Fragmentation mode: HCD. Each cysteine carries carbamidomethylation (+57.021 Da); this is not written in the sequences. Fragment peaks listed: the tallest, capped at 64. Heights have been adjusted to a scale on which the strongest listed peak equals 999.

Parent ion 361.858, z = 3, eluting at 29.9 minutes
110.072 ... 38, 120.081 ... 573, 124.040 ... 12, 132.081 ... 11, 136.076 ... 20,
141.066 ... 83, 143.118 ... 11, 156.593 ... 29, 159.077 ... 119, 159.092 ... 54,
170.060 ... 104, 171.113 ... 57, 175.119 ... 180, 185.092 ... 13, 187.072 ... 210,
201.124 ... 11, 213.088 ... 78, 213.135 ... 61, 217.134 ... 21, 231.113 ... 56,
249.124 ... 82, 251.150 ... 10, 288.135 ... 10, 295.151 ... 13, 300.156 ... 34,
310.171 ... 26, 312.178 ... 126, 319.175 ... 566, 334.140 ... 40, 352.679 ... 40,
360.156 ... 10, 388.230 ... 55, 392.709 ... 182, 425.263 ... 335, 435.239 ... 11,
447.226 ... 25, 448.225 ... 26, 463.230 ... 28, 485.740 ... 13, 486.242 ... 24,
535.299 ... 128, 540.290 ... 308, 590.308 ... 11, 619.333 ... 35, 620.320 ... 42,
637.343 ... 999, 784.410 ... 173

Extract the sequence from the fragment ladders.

Precursor record: m/z 361.858 | charge 3+ | neutral mass 1082.552 Da.

y series, read from the C-terminus, starting from water plus a proton (19.018):
y1 175.119: +156.101 = R
y2 312.178: +137.059 = H
y3 425.263: +113.085 = L/I
y4 540.290: +115.027 = D
y5 637.343: +97.053 = P
y6 784.410: +147.067 = F
Remainder from the last y ion to MH+: 299.15 = maybe L/I + W; order not shown

b ladder, starting at 1.007 for a proton, read from the N-terminus:
b2 171.113: +170.106 = maybe A + V, or G + L/I; order not shown
b3 300.156: +129.043 = E
b4 447.226: +147.070 = F

Combined: [170.106]EFPDLHR. These steps give only the mass of each gap. Mass does not tell L from I, so L stands for either.

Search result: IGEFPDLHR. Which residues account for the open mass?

170.106 = IG (calculated 170.106)
Whole peptide: calculated 1082.551 Da, measured 1082.552.

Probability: 99%
Identified fragments: imm(H) = 110.072 | imm(F) = 120.081 | a2 = 143.118 | y2++ = 156.593 | int(GE-CO) = 159.077 | b2 = 171.113 | y1 = 175.119 | int(PD-CO) = 185.092 | int(GE) = 187.072 | int(PD) = 213.088 | y3++ = 213.135 | int(LH) = 251.150 | y2-NH3 = 295.151 | b3 = 300.156 | y5-H2O++ = 310.171 | y2 = 312.178 | y5++ = 319.175 | int(GEF) = 334.140 | int(FPD) = 360.156 | y6++ = 392.709 | y3 = 425.263 | b4 = 447.226 | y7-H2O++ = 448.225 | int(PDLH) = 463.230 | y8++ = 485.740 | y4 = 540.290 | y5-H2O = 619.333 | y5-NH3 = 620.320 | y5 = 637.343 | y6 = 784.410